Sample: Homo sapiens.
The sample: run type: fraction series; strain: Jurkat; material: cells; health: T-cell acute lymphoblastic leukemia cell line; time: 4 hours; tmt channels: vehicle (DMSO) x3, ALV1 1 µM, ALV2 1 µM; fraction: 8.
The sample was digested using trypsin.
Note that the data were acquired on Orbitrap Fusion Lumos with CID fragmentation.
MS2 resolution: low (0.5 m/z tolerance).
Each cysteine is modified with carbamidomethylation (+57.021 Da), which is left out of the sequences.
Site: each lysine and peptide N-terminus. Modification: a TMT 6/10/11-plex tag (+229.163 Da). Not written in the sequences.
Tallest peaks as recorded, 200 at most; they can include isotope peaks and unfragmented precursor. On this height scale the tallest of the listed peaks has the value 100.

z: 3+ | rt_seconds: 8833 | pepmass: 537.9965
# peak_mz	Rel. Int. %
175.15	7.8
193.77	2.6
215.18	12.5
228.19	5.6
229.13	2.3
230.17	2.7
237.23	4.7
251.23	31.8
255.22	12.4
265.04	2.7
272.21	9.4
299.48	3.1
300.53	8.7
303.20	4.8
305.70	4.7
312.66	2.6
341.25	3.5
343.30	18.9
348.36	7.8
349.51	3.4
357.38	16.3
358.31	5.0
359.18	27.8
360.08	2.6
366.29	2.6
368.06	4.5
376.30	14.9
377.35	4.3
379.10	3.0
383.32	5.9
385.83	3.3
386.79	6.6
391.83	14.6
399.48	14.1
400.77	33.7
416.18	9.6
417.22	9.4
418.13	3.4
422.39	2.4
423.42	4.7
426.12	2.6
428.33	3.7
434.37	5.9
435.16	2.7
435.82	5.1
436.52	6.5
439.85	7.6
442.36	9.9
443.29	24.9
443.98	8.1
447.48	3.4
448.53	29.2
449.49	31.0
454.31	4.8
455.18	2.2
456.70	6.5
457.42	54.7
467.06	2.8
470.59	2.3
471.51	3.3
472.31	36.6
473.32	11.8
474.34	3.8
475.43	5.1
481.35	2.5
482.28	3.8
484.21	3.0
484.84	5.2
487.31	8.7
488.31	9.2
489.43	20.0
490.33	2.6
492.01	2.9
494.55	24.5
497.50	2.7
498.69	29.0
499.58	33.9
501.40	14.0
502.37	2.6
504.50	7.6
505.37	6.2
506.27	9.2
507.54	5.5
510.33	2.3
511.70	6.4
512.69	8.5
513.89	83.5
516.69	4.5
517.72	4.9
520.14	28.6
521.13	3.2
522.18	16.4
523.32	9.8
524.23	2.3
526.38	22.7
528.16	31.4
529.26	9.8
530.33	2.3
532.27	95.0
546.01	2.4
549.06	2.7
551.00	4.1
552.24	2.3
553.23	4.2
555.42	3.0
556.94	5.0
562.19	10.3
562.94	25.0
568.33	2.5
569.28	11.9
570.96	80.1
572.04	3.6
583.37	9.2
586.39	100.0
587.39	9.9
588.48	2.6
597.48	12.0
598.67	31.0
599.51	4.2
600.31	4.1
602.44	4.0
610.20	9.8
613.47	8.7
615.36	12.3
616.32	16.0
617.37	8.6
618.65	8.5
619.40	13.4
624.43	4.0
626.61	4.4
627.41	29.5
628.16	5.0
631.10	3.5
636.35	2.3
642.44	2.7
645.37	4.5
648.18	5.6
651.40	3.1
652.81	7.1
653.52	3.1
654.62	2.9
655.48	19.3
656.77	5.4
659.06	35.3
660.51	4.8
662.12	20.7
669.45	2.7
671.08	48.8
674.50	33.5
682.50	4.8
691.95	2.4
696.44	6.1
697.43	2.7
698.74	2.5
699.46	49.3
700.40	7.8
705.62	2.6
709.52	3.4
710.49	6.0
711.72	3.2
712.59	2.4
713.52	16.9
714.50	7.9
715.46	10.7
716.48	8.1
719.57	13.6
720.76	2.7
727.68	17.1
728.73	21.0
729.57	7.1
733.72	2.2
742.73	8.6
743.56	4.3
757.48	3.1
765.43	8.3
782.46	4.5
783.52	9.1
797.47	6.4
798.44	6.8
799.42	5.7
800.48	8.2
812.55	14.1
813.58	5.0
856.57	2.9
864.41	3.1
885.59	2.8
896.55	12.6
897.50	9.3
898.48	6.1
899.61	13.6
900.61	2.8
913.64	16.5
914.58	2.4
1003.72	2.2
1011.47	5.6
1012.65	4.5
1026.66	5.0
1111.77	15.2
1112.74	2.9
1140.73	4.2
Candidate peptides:
1. RDVLSLLNLSPR (99%)
PTMs: only the fixed ones; Chemical formula: C68[13C]4H127N20[15N]O20; Theoretical neutral mass: 1610.9671 Da; Matched intensity: 42%; Backbone bonds with an ion: 9 of 11; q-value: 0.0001; Protein match: Tetratricopeptide repeat protein 28 (TTC28, Q96AY4); Species: Homo sapiens; Neutral mass: 1610.968 Da; Residues whose order the peaks leave open: R1-D2, V3-L4
Ion assignments: y5 586.39, prec-H2O(3+) 532.27, b7(2+) 513.89, b8(2+) 570.96, b6(2+) 457.42, y6 699.46, b10(2+) 671.08, y4 472.31, b5(2+) 400.77, b2(2+) 251.23, b9(2+) 627.41, y3 359.18, b10-H2O(2+) 662.12, b4 713.52, b6 913.64, b4(2+) 357.38, y10 1111.77, y7 812.55, b2 501.40, b11(2+) 719.57, y8 899.61, y2-NH3 255.22, y5 M+1 587.39, y2 272.21, b3-NH3 583.37, b5-NH3 783.52, b5 800.48, b4 M+1 714.50, y6 M+1 700.40, y1 175.15, b7 1026.66, y7 M+1 813.58, b8 1140.73, y10 M+1 1112.74, y8 M+1 900.61, b2 M+1 502.37, y3 M+1 360.08, b6 M+1 914.58